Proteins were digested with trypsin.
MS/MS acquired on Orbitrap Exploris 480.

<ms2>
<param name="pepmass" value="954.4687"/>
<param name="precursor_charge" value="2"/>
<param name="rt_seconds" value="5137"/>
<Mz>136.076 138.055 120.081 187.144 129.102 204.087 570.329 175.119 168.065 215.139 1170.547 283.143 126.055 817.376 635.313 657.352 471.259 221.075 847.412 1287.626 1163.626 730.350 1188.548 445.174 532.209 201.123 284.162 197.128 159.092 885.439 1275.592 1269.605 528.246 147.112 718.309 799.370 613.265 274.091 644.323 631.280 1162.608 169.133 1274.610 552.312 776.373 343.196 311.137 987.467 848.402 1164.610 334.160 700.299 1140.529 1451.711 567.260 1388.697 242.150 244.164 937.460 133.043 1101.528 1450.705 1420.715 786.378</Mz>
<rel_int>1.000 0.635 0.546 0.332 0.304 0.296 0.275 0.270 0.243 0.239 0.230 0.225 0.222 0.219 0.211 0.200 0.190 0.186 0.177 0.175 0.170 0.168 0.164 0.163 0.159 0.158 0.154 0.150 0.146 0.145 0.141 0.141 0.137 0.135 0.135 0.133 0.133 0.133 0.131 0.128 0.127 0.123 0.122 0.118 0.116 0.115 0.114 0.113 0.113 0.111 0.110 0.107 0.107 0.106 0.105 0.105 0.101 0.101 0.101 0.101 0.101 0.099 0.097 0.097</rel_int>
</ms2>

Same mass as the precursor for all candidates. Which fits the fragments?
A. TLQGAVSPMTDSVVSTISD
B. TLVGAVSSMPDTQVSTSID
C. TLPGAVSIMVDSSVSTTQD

A, i.e. TLQGAVSPMTDSVVSTISD. Matched b and y ions by option: 11 for A, 3 for B and 1 for C.

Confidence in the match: almost certain, 99%
Identified fragments: 187.144 -> a2, 197.128 -> b2-H2O, 215.139 -> b2, 221.075 -> y2, 284.162 -> internal-VSP, 334.160 -> y3, 343.196 -> b3, 445.174 -> internal-PMTD, 471.259 -> b5, 532.209 -> internal-PMTDS, 552.312 -> b6-H2O, 570.329 -> b6, 657.352 -> b7, 885.439 -> b9, 1101.528 -> b11, 1170.547 -> b12-H2O, 1188.548 -> b12, 1269.605 -> b13-H2O, 1287.626 -> b13